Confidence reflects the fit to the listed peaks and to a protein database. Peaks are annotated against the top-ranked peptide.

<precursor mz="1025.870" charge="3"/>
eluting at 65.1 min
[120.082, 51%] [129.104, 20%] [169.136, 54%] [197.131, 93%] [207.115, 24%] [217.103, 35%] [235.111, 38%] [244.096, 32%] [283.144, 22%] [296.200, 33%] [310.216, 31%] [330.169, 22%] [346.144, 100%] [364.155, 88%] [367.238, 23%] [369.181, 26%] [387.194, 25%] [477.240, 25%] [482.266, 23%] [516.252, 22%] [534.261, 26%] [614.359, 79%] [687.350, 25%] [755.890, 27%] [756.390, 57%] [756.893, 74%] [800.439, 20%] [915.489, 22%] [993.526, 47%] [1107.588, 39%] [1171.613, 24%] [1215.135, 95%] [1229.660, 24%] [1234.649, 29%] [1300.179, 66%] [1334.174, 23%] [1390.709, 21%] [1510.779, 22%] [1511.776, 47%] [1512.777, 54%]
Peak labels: 614.359 is y5 | 915.489 is y8 +EAT | 1234.649 is y11 +GYV | 993.526 is y18^2 | 1107.588 is y20^2 +DI | 1171.613 is y21^2 +Q | 1215.135 is y22^2 +S | 1300.179 is y24^2 +GL | 235.111 is b2 +FS | 364.155 is b3 +E | 477.240 is b4 +L | 534.261 is b5 +G | 129.104 is y1-18 | 387.194 is y3-17 | 217.103 is b2-18 | 346.144 is b3-18 | 516.252 is b5-18 | 207.115 is a2 | 244.096 is int QD | 330.169 is int SEL | 120.082 is imm. F
Top candidate: FSELGLSQDILDAITTHGYVEATPIQEK
Chance of being right: 90%
Formula: C137H215N33O47
Theoretical neutral mass: 3074.5448 Da
Share of listed intensity explained: 56%
Bond coverage: 11 of 27
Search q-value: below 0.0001
Order not fixed by the main ion series: F1-S2, D9-I10, L11-H17, G18-V20, E21-T23, P24-K28

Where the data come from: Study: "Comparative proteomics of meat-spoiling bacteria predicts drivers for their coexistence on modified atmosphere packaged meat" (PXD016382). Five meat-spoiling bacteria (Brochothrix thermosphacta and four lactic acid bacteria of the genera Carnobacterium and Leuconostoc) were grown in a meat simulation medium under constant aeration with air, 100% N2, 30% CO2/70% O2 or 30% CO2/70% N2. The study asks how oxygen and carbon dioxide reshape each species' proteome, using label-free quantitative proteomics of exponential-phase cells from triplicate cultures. Sample details: material: bacterial cells; medium: meat simulation medium; time: exponential growth phase. The proteins underwent trypsin digestion. Mass spectrometer Q Exactive HF-X, fragmentation HCD.